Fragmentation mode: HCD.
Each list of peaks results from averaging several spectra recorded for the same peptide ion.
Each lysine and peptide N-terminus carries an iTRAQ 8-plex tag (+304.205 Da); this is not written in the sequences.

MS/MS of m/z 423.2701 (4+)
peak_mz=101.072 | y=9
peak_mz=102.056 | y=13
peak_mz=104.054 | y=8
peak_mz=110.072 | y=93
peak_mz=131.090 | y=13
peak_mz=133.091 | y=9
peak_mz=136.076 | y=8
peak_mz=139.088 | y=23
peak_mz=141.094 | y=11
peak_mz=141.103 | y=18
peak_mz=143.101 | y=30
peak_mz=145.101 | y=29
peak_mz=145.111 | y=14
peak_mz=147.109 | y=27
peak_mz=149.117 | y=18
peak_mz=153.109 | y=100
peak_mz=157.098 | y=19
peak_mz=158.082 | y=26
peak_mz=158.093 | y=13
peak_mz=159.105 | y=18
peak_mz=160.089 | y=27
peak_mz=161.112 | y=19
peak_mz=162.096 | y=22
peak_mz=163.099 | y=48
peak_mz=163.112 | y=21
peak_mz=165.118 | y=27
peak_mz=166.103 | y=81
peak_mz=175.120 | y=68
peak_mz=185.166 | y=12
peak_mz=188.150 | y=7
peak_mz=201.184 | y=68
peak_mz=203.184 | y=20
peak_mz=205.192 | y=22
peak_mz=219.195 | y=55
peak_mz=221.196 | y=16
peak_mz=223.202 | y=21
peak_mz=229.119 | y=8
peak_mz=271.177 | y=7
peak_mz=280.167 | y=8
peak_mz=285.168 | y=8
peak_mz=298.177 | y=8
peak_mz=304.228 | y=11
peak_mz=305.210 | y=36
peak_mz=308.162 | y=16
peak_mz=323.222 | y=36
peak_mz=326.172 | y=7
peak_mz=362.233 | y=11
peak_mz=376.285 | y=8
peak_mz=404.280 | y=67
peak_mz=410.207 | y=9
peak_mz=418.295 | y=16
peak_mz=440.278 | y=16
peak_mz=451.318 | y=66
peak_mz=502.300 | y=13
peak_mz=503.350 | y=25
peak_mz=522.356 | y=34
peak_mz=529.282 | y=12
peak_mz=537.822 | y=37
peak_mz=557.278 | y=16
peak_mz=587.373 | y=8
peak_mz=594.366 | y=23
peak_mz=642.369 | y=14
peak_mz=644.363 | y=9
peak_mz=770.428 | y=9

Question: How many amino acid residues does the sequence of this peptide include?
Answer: 11 residues long.

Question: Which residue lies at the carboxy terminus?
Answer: Residue: lysine (K).

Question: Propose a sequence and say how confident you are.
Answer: VVIAGRPNAGK
Estimated confidence: 98%

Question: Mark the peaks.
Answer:
  305.210 cleaved tag
  376.285 a1
  404.280 b1
  451.318 y1
  502.300 y7^2
  503.350 b2
  537.822 y8^2
  594.366 y9^2

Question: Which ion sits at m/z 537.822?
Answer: The signal at m/z 537.822 corresponds to y8^2, namely the last 8 residues (AGRPNAGK), charge 2+.

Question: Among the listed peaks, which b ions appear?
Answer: b1 and b2.

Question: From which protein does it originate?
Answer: tRNA modification GTPase MnmE (mnmE, P25522), residues 219 to 229.